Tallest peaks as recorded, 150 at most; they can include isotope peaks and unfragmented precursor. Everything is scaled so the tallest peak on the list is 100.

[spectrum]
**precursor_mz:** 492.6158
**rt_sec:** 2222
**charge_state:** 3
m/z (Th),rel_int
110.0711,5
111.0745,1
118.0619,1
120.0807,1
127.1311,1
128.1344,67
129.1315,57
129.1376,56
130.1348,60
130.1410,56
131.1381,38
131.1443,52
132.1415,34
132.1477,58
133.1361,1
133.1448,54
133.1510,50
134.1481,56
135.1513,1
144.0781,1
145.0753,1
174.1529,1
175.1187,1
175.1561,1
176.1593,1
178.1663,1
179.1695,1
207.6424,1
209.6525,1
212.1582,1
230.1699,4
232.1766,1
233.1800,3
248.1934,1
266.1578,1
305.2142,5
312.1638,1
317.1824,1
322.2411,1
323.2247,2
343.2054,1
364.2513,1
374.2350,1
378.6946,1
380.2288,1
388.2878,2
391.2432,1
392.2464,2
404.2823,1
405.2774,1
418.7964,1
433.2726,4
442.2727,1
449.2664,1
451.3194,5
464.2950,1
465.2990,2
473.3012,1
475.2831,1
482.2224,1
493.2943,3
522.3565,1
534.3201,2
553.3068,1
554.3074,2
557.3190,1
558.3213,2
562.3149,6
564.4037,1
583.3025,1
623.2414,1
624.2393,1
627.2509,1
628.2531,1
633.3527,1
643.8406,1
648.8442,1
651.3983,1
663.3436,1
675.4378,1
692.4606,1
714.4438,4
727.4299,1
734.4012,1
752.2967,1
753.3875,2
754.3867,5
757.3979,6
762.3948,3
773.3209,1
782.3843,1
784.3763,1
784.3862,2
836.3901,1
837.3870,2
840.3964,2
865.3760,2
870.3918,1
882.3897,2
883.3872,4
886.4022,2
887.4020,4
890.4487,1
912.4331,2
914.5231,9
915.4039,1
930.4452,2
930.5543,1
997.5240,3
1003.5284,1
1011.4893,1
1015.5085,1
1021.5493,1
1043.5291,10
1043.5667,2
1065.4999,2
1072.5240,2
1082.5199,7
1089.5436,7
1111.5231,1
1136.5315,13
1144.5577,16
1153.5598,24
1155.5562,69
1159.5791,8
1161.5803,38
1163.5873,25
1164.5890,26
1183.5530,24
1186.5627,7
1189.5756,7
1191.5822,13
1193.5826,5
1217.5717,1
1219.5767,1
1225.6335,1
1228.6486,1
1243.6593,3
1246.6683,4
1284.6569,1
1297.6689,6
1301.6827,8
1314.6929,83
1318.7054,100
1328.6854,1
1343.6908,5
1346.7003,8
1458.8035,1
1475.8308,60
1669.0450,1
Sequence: (tmtpro)-QEAEQLK(tmtpro) and a sodium ion in place of a proton (+21.982 Da), position not fixed by the fragments
Match confidence: low, 40%
Other contenders: none close
Fragment matches: y1 (451.3194) | y2 (564.4037) | y3 (692.4606) | y5 (914.5231) | y6 (1043.5667) | b1 (433.2726) | b2 (562.3149) | b3 (633.3527) | b4 (784.3763) | b5 (912.4331) | y3-NH3 (675.4378) | a1 (405.2774) | a2 (534.3201) | precursor (1475.8308) | intact tag (305.2142) | tag reporter (127.1311) | tag reporter (128.1344) | tag reporter (129.1315) | tag reporter (129.1376) | tag reporter (130.1348) | tag reporter (130.1410) | tag reporter (131.1381) | tag reporter (131.1443) | tag reporter (132.1415) | tag reporter (132.1477) | tag reporter (133.1361) | tag reporter (133.1448) | tag reporter (133.1510) | tag reporter (134.1481) | tag reporter (135.1513)

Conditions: The sample is from Rattus norvegicus. The sample: material: hippocampus; time: aged (70 weeks old at start); tmt mix: ethanol gavage and water gavage rats; fraction: 18. Proteins were cut into peptides with trypsin. Tandem mass spectra were obtained on Q Exactive HF.